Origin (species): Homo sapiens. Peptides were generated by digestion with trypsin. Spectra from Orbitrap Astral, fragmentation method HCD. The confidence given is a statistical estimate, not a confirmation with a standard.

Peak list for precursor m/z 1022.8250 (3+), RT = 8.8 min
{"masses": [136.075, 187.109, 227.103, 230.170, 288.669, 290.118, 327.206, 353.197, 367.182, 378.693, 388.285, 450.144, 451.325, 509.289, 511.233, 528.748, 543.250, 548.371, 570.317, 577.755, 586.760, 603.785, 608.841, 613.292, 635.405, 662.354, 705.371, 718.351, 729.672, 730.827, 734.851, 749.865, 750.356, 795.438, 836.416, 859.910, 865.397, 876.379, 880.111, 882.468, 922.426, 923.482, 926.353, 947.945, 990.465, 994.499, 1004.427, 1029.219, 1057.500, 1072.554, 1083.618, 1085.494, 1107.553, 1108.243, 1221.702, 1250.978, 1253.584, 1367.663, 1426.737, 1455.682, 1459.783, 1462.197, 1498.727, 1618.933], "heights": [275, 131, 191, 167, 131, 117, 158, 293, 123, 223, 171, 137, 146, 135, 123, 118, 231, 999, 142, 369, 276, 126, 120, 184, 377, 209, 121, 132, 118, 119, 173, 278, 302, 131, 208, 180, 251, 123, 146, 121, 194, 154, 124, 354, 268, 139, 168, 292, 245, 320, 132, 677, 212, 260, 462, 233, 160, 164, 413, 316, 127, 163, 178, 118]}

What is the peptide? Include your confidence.
(+304.21)-AAEEC(+57.02)GYSVQVISMEPESC(+57.02)SPK(+304.21) (prob. 99%)

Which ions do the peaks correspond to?
y1: 451.325
y2: 548.371
y3: 635.405
y4: 795.438
y5: 882.468
y10: 1455.682
b4: 705.371
b5: 865.397
b6: 922.426
b7: 1085.494
b11: 1498.727
y6-NH3: 994.499
b9-H2O: 1253.584
a7: 1057.500
VQV internal: 327.206
Imm-Y: 136.075

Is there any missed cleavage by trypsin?
No.

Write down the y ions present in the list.
y1, y2, y3, y4, y5 and y10.